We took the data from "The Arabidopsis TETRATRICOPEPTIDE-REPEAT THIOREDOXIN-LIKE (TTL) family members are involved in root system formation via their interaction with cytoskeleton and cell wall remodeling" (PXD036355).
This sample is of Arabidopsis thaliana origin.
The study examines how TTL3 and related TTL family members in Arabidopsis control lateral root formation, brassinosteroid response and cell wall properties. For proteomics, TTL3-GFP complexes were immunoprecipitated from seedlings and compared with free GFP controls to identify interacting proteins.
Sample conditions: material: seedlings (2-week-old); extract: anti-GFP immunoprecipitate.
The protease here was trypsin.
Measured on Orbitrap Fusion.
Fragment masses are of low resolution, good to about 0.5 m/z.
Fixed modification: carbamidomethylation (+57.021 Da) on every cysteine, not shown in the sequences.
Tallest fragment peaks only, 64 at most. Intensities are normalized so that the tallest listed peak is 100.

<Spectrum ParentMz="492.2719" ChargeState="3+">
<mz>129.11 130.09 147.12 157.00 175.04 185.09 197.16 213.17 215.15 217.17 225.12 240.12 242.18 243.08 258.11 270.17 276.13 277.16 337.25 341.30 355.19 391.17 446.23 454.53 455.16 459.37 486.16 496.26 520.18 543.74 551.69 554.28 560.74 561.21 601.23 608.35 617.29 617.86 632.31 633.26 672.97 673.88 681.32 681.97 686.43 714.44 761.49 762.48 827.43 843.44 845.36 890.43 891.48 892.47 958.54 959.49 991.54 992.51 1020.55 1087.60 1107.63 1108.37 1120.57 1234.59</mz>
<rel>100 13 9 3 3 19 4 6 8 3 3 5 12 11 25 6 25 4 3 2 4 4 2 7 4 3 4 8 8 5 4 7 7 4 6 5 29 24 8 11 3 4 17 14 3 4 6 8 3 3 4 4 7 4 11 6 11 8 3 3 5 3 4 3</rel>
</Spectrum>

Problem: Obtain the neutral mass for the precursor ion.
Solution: 1473.794 Da, the result of (m/z minus 1.00728) times 3.

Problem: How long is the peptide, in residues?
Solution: Its length is 12 residues.

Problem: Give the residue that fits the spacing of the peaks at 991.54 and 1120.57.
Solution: It works out to 129.03, which fits glutamate (E) (residue mass 129.04).

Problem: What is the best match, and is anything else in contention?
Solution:
1. LKLETEKLEDEK 99%

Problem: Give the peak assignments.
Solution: 147.12 [y1]; 276.13 [y2]; 391.17 [y3]; 520.18 [y4]; 633.26 [y5]; 761.49 [y6]; 890.43 [y7]; 991.54 [y8]; 496.26 [y8++]; 1120.57 [y9]; 560.74 [y9++]; 617.29 [y10++]; 681.32 [y11++]; 242.18 [b2]; 355.19 [b3]; 714.44 [b6]; 129.11 [y1-H2O]; 258.11 [y2-H2O]; 225.12 [b2-NH3]; 337.25 [b3-H2O]; 992.51 [y8 13C]

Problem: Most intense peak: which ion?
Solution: That peak, m/z 129.11, is y1-H2O: the last residue (K), charge 1+ after loss of water.

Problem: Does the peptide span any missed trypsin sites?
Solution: Cleavage was missed after K2 and K7, for a total of 2.

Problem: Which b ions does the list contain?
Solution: b2, b3 and b6.

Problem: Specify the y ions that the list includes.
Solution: y1, y2, y3, y4, y5, y6, y7, y8, y9, y10 and y11.